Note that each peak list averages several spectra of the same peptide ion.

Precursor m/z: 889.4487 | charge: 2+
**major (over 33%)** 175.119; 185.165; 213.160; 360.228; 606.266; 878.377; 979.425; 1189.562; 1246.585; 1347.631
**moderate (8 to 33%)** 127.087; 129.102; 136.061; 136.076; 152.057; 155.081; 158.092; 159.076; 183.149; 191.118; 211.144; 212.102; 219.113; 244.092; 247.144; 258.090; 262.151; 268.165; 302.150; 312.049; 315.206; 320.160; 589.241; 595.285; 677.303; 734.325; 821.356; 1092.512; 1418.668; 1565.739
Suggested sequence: LVFATGPLTGSGAPC[Carbamidomethyl]SSR (confidence 0.99)
Mods: carbamidomethylation on C15
Cleavages seen: 14 of 17
Protein match: Uncharacterized oxidoreductase YdhV (ydhV, P76192)
Residues: 58-75
Assignments:
- 175.12: y(1)+
- 262.15: y(2)+
- 606.27: y(5)+
- 677.30: y(6)+
- 734.33: y(7)+
- 821.36: y(8)+
- 878.38: y(9)+
- 979.43: y(10)+
- 1092.51: y(11)+
- 1189.56: y(12)+
- 595.29: y(12)++
- 1246.59: y(13)+
- 1347.63: y(14)+
- 1418.67: y(15)+
- 1565.74: y(16)+
- 213.16: b(2)+
- 360.23: b(3)+
- 158.09: y(1)-NH3+
- 589.24: y(5)-NH3+
- 185.17: a(2)+
- 127.09: internal GP-CO
- 155.08: internal GP
- 159.08: internal TG
- 183.15: internal PL-CO
- 191.12: internal FA-CO
- 211.14: internal PL
- 219.11: internal FA
- 247.14: internal VF
- 258.09: internal PC[Carbamidomethyl]
- 268.17: internal GPL
- 302.15: internal FAT-H2O
- 320.16: internal FAT

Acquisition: Biological source: Escherichia coli. The data were collected using HCD fragmentation.